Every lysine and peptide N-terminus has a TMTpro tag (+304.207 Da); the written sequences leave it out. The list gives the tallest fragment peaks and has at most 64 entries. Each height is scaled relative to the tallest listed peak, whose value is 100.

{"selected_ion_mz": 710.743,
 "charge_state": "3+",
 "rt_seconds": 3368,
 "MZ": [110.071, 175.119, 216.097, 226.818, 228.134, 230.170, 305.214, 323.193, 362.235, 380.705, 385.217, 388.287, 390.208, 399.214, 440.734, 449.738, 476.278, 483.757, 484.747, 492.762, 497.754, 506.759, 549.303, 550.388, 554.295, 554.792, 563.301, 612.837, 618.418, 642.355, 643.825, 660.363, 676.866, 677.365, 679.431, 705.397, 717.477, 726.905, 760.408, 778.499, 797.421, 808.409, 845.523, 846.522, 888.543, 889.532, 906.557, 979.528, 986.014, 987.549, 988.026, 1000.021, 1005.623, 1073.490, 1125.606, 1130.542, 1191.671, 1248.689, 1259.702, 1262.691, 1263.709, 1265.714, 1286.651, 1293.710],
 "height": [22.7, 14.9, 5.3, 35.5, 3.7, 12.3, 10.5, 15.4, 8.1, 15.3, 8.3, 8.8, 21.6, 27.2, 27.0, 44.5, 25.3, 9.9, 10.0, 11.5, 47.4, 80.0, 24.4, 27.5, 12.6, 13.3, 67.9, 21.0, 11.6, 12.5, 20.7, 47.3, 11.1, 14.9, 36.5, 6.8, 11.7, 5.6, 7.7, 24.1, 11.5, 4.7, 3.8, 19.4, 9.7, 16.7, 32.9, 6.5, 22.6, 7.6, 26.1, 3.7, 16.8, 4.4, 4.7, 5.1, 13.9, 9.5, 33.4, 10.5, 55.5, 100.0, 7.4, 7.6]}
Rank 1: GNPSHTNLVQVEKV
Estimated probability: 99%
Alternatives: none found
PTMs: only the fixed ones
Molecular formula: C81[13C]14H158N22[15N]4O28
Matched intensity: 55%
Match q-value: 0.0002
Observed mass: 2129.207 Da
Residues the ladder does not order: P3-S4, K13-V14
Peak assignments: 110.071 -> immonium H, 216.097 -> internal TN, 228.134 -> internal NL, 305.214 -> intact tag, 362.235 -> b1, 390.208 -> b5-H2O++, 399.214 -> b5++, 440.734 -> b6-H2O++, 449.738 -> b6++, 476.278 -> b2, 497.754 -> b7-H2O++, 506.759 -> b7++, 550.388 -> y2, 554.295 -> b8-H2O++, 554.792 -> b8-NH3++, 563.301 -> b8++, 612.837 -> b9++, 642.355 -> b4-H2O, 660.363 -> b4, 676.866 -> b10++, 677.365 -> b10++ M+1, 679.431 -> y3, 778.499 -> y4, 797.421 -> b5, 888.543 -> y5-H2O, 889.532 -> y5-NH3, 906.557 -> y5, 1005.623 -> y6, 1125.606 -> b8
Probable co-eluting peptide: VLTVEPVQSDDTNVRR, charge 3, m/z 711.39; its peaks: 175.119 -> y1, 618.418 -> b3, 717.477 -> b4, 760.408 -> y6, 846.522 -> b5, 1286.651 -> y11

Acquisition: For digestion, trypsin was used. The peptides were measured on Orbitrap Fusion Lumos.